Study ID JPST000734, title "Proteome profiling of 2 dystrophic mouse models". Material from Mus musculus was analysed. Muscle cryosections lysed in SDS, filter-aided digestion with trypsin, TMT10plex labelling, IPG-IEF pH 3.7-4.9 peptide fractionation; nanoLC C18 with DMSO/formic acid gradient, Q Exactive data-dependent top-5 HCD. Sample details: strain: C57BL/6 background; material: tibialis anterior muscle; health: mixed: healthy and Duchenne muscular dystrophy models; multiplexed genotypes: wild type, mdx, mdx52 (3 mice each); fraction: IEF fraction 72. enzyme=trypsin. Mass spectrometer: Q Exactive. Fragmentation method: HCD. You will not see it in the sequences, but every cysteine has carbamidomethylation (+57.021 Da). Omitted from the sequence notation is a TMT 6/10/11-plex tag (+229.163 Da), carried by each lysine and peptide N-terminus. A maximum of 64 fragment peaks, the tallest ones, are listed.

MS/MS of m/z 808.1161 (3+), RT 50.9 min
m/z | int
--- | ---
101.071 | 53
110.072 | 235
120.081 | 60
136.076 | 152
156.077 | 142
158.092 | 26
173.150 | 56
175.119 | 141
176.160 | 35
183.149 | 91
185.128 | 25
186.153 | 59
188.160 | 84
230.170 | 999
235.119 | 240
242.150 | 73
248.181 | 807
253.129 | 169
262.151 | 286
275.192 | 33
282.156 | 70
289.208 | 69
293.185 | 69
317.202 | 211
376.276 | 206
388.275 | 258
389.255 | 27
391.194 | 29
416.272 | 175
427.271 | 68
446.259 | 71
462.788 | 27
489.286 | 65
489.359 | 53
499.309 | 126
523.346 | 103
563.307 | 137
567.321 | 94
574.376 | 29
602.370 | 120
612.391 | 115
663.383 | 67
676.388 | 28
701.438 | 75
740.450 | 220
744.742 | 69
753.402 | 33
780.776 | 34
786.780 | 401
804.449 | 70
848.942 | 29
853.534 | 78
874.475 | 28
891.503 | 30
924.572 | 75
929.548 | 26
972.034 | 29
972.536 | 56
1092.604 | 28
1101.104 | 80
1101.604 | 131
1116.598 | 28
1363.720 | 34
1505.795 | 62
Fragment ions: {"175.119": "y(1) +R", "262.151": "y(2) +S", "391.194": "y(3) +E", "891.503": "y(5) +KE[Methyl]", "446.259": "y(5)++", "567.321": "y(7)++ +LE", "1363.720": "y(9) +TE", "1505.795": "y(11) +AA", "753.402": "y(11)++", "317.202": "b(1) +S", "416.272": "b(2) +V", "563.307": "b(3) +M[Oxidation]", "676.388": "b(4) +L", "804.449": "b(5) +Q", "158.092": "y(1)-NH3", "874.475": "y(5)-NH3", "1116.598": "y(7)-NH3", "499.309": "b(3)-CH4SO", "612.391": "b(4)-CH4SO", "740.450": "b(5)-CH4SO", "853.534": "b(6)-CH4SO", "924.572": "b(7)-CH4SO", "289.208": "a(1)", "388.275": "a(2)", "786.780": "p-CH4SO+++", "101.071": "immonium Q", "230.170": "cleaved tag"}
Possible identities:
  SVM[Oxidation]LQIAATELEKE[Methyl]ESR (0.80)
  SVM[Oxidation]LQIAATELEKEE[Methyl]SR (0.05)
The fragments leave the site open.
Source protein: Troponin I, fast skeletal muscle (Tnni2, P13412)
Protein positions: 20-36
Protein's organism: Mus musculus